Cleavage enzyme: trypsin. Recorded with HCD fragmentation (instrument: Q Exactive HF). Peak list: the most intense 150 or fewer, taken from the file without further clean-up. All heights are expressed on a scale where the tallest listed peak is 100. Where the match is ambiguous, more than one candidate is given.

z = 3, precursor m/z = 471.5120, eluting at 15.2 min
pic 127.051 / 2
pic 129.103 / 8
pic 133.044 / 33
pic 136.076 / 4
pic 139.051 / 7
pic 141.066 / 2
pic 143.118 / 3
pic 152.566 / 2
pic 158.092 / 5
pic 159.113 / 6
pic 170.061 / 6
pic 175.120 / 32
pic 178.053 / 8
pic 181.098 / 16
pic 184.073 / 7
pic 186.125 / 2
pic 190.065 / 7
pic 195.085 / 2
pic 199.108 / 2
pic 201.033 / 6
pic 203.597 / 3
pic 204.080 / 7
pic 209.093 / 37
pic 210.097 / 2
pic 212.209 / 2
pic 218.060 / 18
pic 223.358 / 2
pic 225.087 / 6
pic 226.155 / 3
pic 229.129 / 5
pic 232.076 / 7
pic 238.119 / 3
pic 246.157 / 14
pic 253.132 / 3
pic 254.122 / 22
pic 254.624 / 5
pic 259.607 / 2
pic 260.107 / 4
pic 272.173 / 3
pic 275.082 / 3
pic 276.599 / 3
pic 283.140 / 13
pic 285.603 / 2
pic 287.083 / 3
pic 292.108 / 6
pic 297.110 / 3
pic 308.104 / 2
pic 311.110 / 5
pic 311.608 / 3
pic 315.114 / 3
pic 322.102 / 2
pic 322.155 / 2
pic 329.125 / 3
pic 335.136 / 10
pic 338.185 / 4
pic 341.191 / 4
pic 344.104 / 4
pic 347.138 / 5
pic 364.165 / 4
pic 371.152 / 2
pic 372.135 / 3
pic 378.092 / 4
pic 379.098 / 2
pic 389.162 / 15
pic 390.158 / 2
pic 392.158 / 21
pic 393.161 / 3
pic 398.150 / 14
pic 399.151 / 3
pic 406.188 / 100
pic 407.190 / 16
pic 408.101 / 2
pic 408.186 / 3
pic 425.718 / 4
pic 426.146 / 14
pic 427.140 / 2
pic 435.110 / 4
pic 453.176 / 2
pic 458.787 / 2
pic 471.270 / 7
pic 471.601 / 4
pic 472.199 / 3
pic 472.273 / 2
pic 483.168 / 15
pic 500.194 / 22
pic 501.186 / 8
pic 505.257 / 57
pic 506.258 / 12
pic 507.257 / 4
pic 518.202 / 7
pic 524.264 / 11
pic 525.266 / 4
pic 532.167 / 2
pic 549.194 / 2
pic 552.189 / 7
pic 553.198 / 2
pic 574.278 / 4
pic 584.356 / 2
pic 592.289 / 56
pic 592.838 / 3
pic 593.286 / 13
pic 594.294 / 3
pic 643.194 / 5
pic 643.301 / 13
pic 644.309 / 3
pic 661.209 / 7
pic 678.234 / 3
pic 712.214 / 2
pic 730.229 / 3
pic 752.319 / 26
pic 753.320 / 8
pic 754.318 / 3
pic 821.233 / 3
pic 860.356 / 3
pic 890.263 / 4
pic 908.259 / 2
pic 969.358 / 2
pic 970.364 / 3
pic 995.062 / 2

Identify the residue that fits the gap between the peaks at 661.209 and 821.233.
Peak-to-peak difference 160.024; matches cysteine (C) with carbamidomethylation, residue mass 160.031.

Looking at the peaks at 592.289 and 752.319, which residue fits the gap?
A residue mass of 160.031, that of cysteine (C) with carbamidomethylation, matches the observed gap of 160.030.

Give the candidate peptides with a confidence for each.
EPGC[+57.0215]GC[+57.0215]C[+57.0215]SVC[+57.0215]AR, probability 99%

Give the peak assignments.
| m/z | ion |
|---|---|
| 175.120 | y1 |
| 246.157 | y2 |
| 406.188 | y3 |
| 203.597 | y3²⁺ |
| 505.257 | y4 |
| 253.132 | y4²⁺ |
| 592.289 | y5 |
| 752.319 | y6 |
| 661.209 | b6 |
| 821.233 | b7 |
| 158.092 | y1-NH3 |
| 229.129 | y2-NH3 |
| 389.162 | y3-NH3 |
| 195.085 | y3-NH3²⁺ |
| 574.278 | y5-H2O |
| 209.093 | b2-H2O |
| 426.146 | b4-H2O |
| 483.168 | b5-H2O |
| 643.194 | b6-H2O |
| 890.263 | b8-H2O |
| 199.108 | a2 |
| 190.065 | int(GC[+57.0215]-CO) |
| 204.080 | int(C[+57.0215]A-CO) |
| 218.060 | int(GC[+57.0215]) |
| 232.076 | int(C[+57.0215]A) |
| 260.107 | int(VC[+57.0215]) |
| 275.082 | int(GC[+57.0215]G) |
| 315.114 | int(PGC[+57.0215]) |
| 347.138 | int(C[+57.0215]SV) |
| 372.135 | int(PGC[+57.0215]G) |
| 378.092 | int(C[+57.0215]GC[+57.0215]) |
| 408.101 | int(C[+57.0215]C[+57.0215]S) |
| 435.110 | int(GC[+57.0215]GC[+57.0215]) |
| 532.167 | int(PGC[+57.0215]GC[+57.0215]) |
| 133.044 | imm C(cam) |
| 210.097 | b2-H2O M+1 |
| 379.098 | int(C[+57.0215]GC[+57.0215]) M+1 |
| 407.190 | y3 M+1 |
| 506.258 | y4 M+1 |
| 507.257 | y4 M+2 |
| 593.286 | y5 M+1 |
| 594.294 | y5 M+2 |
| 753.320 | y6 M+1 |
| 754.318 | y6 M+2 |